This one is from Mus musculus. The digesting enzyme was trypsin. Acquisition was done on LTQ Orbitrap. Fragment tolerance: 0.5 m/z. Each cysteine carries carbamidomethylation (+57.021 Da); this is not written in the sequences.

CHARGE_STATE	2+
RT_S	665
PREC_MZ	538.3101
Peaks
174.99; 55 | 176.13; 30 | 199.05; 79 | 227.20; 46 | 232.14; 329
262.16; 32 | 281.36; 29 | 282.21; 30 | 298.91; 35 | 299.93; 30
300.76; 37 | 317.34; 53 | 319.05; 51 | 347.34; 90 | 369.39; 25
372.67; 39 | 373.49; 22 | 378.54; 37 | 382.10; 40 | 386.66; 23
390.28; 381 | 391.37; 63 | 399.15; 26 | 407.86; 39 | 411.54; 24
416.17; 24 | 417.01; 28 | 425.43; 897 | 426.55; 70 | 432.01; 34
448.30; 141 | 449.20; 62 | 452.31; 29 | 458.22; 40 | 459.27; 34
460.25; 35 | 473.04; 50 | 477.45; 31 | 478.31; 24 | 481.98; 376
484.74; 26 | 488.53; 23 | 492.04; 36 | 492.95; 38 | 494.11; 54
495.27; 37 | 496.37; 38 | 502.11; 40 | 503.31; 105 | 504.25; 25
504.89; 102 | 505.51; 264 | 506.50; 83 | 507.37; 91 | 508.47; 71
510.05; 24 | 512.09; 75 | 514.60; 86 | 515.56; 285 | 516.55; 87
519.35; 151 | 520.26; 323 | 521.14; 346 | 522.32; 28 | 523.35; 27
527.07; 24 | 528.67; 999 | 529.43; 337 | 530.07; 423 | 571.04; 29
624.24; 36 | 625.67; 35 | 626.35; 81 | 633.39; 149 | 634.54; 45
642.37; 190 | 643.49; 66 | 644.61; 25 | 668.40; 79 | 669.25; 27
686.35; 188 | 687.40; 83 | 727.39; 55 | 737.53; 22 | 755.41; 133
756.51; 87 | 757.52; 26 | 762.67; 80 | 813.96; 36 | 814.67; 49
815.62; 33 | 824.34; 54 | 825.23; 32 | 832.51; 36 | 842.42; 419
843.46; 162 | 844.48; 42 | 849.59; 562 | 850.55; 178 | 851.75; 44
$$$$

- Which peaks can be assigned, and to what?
  262.16,y2
390.28,y3
505.51,y4
633.39,y5
849.59,y7
425.43,y7++
481.98,y8++
227.20,b2
686.35,b6
668.40,b6-H2O
391.37,y3 iso1
506.50,y4 iso1
634.54,y5 iso1
687.40,b6 iso1
850.55,y7 iso1

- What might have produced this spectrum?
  {"ILSEKDKSR": "99%"}

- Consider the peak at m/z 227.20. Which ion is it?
  The m/z 227.20 peak is b2, meaning the first 2 residues (IL), charge 1+.